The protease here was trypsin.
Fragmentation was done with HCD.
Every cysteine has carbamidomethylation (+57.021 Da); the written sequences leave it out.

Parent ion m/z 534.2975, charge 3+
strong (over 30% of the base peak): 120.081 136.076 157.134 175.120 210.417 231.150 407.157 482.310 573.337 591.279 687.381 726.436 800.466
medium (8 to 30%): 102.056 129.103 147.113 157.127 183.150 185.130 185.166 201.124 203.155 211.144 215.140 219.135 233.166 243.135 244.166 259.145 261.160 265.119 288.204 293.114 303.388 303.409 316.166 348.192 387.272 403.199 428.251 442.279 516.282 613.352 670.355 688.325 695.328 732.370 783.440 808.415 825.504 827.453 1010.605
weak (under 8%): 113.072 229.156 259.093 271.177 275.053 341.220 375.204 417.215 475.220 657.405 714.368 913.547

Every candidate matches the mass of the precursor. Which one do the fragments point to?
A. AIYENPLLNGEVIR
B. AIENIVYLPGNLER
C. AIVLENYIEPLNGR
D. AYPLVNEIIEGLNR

Answer: A
How many b and y ions does each candidate match? 12 for A, 2 for B, 2 for C and 1 for D.

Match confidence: 99%
Assigned peaks:
m/z 175.120: y(1)
m/z 288.204: y(2)
m/z 387.272: y(3)
m/z 573.337: y(5)
m/z 687.381: y(6)
m/z 800.466: y(7)
m/z 913.547: y(8)
m/z 1010.605: y(9)
m/z 185.130: b(2)
m/z 348.192: b(3)
m/z 591.279: b(5)
m/z 688.325: b(6)
m/z 271.177: y(2)-17
m/z 670.355: y(6)-17
m/z 783.440: y(7)-17
m/z 157.134: a(2)
m/z 341.220: internal LLN
m/z 407.157: internal YEN
m/z 102.056: immonium E
m/z 136.076: immonium Y